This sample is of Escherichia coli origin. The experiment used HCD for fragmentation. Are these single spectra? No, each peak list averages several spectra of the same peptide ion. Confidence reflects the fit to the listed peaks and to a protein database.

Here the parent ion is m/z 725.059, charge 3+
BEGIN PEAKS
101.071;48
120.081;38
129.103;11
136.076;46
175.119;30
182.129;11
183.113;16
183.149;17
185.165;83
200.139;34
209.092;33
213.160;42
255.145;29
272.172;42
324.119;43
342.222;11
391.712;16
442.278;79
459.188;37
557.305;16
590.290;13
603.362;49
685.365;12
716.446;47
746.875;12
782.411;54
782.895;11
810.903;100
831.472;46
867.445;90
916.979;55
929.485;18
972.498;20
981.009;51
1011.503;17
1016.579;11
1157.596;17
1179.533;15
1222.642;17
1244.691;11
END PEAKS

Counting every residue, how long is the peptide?
Residues: 20.

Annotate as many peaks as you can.
y(15)++ at 810.90; y(16)++ at 867.45; a(2) at 185.17; y(4) at 442.28; y(17)++ at 916.98; y(7) at 782.41; y(18)++ at 981.01; imm Q at 101.07; b(2) at 213.16; y(2) at 272.17; imm F at 120.08; y(1) at 175.12; y(2)-NH3 at 255.15; y(18)-NH3++ at 972.50; y(8) at 929.49; y(10) at 1157.60; y(7)++ at 391.71; y(5) at 557.31; y(13)++ at 746.88; y(6) at 685.37; b(10) at 1016.58; b(12) at 1244.69

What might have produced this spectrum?
IVQVIGAVVDVEFPQDAVPR and a sodium ion in place of a proton (+21.982 Da), position not fixed by the fragments
Conf.: almost certain
Close rivals: none in contention

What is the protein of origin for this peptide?
ATP synthase subunit beta (atpD, P0ABB4), residues 6 to 25.

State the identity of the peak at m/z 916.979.
The peak at m/z 916.979 is the ion y(17)++, which here means the last 17 residues (VIGAVVDVEFPQDAVPR), charge 2+.

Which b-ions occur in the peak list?
b2, b10 and b12.

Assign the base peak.
Peak at m/z 810.903, assigned y(15)++: the last 15 residues (GAVVDVEFPQDAVPR), charge 2+.